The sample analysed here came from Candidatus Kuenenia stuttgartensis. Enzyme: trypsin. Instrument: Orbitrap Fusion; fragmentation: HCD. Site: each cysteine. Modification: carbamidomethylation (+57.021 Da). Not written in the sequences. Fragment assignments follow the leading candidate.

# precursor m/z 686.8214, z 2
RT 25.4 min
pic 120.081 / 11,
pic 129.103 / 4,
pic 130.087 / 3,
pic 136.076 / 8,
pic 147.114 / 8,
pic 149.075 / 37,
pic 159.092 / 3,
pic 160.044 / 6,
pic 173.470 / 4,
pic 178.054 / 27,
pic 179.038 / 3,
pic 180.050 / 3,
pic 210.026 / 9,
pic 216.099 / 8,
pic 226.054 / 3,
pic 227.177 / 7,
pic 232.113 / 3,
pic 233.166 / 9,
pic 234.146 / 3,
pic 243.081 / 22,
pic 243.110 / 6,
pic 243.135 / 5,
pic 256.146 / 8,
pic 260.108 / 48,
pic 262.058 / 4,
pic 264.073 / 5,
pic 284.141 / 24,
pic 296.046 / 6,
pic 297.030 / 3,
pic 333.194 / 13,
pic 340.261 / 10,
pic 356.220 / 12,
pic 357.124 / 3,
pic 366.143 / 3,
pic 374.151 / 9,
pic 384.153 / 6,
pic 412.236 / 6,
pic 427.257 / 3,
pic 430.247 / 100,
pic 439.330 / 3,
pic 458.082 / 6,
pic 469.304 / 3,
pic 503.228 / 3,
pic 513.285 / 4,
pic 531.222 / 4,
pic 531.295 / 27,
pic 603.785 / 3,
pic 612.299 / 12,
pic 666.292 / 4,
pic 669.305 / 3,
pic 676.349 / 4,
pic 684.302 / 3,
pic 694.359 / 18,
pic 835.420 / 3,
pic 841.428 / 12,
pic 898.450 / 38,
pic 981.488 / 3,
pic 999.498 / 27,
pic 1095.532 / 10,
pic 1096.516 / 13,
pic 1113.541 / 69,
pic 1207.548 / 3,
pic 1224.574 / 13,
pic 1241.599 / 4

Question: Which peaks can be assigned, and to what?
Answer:
147.114: y1
333.194: y2
430.247: y3
531.295: y4
694.359: y5
841.428: y6
898.450: y7
999.498: y8
1113.541: y9
1241.599: y10
260.108: b2
374.151: b3
129.103: y1-H2O
130.087: y1-NH3
412.236: y3-H2O
513.285: y4-H2O
676.349: y5-H2O
981.488: y8-H2O
1095.532: y9-H2O
1096.516: y9-NH3
1224.574: y10-NH3
612.299: y10-H2O^2
243.081: b2-NH3
357.124: b3-NH3
232.113: a2
216.099: int. NT
243.110: int. QN
256.146: int. PW-CO
284.141: int. PW
120.081: Imm-F
136.076: Imm-Y
159.092: Imm-W

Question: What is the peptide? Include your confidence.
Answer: MQNTGFYTPWK
Reliability: very high, 99%

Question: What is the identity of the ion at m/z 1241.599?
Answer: The ion y10 gives the peak at m/z 1241.599; it corresponds to the last 10 residues (QNTGFYTPWK), charge 1+.

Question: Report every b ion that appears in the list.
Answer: b2 and b3.

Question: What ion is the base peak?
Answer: The ion y3 accounts for m/z 430.247: the last 3 residues (PWK), charge 1+.